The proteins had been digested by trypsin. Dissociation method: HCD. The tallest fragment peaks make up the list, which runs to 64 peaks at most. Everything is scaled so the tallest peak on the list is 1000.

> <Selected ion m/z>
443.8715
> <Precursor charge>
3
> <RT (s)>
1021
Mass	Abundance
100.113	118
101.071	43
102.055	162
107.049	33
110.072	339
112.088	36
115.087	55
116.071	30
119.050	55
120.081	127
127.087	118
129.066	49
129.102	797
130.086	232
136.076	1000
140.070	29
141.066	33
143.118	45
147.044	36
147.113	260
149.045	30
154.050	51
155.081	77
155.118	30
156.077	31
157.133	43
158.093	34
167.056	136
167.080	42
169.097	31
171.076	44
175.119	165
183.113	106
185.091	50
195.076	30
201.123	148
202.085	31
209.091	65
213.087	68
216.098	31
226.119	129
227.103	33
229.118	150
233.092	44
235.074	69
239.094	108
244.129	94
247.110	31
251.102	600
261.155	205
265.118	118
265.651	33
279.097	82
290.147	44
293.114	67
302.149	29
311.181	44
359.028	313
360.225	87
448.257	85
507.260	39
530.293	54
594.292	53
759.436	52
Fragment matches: 147.11 [y1]; 261.16 [y2]; 360.23 [y3]; 507.26 [y4]; 594.29 [y5]; 229.12 [b2]; 129.10 [y1-H2O]; 130.09 [y1-NH3]; 244.13 [y2-NH3]; 530.29 [y5-CH4SO]; 201.12 [a2]; 102.06 [imm(E)]; 136.08 [imm(Y)]
Likeliest peptide: IDYETNSM[+15.9949]VNK (0.99)
PTMs: oxidation on M8
Chemical formula: C55H88N14O22S
Calculated mass: 1328.5918 Da
Mass error: +0.6 ppm
Bond coverage: 6 of 10
Observed mass: 1328.593 Da